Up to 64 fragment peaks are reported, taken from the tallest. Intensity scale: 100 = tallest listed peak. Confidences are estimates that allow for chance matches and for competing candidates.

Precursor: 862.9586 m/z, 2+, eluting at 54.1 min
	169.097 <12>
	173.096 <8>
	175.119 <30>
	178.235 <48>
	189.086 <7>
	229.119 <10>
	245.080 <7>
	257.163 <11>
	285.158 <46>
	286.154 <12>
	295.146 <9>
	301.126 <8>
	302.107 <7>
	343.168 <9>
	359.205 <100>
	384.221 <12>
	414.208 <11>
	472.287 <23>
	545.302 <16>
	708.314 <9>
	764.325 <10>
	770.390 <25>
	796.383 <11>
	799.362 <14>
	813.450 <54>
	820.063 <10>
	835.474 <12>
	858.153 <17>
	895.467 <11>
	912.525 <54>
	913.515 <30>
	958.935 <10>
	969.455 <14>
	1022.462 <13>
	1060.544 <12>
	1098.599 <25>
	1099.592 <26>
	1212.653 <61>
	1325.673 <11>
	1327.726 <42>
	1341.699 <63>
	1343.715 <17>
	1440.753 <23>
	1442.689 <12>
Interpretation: VGQVENWVNNLLPSR (firm, 99%)
Formula: C76H121N23O23 | Monoisotopic mass: 1723.9006 Da | Intensity explained: 54% | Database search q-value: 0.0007 | Protein: 40S ribosomal protein S15a (H2ELY4) | Location: 83-97 | Residues the ladder does not order: V1-Q3, N9-L11, P13-S14
Assigned peaks:
ion	m/z
y1	175.119
y3	359.205
y4	472.287
y7	813.450
y8	912.525
y9	1098.599
y10	1212.653
y11	1341.699
y12	1440.753
b3	285.158
b4	384.221
a3	257.163
internal-VE	229.119
internal-WV	286.154

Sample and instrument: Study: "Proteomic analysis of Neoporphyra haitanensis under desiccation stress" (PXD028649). organism=Pyropia haitanensis. Conditions of this sample: material: thalli; treatment: desiccation to 5% relative water content. The proteins underwent trypsin digestion. Recorded with HCD fragmentation (instrument: Orbitrap Fusion Lumos).